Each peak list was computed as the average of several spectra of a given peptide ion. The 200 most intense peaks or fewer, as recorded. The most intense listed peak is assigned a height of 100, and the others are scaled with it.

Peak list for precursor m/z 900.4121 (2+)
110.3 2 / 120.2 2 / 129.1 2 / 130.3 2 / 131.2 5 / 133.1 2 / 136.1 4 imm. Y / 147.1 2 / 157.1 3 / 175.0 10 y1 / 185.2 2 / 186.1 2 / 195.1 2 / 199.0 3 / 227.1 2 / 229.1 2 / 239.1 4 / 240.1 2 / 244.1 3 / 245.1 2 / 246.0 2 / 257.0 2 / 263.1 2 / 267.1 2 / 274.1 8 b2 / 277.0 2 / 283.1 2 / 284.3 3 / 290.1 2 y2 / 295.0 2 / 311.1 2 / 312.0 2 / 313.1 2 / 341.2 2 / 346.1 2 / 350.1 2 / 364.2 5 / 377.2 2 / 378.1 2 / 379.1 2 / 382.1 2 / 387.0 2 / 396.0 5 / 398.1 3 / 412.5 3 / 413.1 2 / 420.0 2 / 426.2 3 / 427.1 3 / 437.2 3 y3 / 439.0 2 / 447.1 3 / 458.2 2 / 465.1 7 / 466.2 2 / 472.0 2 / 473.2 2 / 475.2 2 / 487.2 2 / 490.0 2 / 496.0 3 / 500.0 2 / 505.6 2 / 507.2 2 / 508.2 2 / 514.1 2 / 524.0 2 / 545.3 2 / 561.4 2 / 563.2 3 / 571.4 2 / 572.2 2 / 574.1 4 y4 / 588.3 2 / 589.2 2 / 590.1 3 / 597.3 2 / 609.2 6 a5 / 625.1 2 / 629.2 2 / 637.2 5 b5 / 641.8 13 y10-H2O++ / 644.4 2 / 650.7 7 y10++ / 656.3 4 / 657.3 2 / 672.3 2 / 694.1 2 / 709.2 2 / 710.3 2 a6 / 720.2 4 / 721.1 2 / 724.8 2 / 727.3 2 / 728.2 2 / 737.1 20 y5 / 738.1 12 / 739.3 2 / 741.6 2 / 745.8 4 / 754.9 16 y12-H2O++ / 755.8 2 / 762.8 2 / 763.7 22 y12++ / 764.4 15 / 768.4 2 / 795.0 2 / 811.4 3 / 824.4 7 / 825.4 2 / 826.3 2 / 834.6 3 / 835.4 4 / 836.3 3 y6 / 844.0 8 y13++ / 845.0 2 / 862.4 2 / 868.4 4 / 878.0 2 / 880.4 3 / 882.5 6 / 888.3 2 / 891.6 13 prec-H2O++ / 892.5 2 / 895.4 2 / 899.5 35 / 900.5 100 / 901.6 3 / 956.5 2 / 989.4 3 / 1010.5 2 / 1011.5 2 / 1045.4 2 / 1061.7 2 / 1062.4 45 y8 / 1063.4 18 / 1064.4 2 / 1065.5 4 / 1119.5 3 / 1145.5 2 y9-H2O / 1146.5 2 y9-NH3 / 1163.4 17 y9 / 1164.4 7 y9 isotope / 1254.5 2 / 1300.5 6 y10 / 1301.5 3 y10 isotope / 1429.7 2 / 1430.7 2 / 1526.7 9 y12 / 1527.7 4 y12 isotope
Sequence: LC[Carbamidomethyl]PEHTPEVYHFDR (prob. 99%)
Modified residues: carbamidomethylation on C2 | Formula: C80H114N22O24S | Calculated mass: 1798.8097 Da | Share of listed intensity explained: 35% | Bond coverage: 11 of 13 | Residues whose order the peaks leave open: P3-E4, P7-E8

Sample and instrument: The biological material was derived from Zea mays. Fragmentation used: HCD. Fragment tolerance: 0.5 m/z.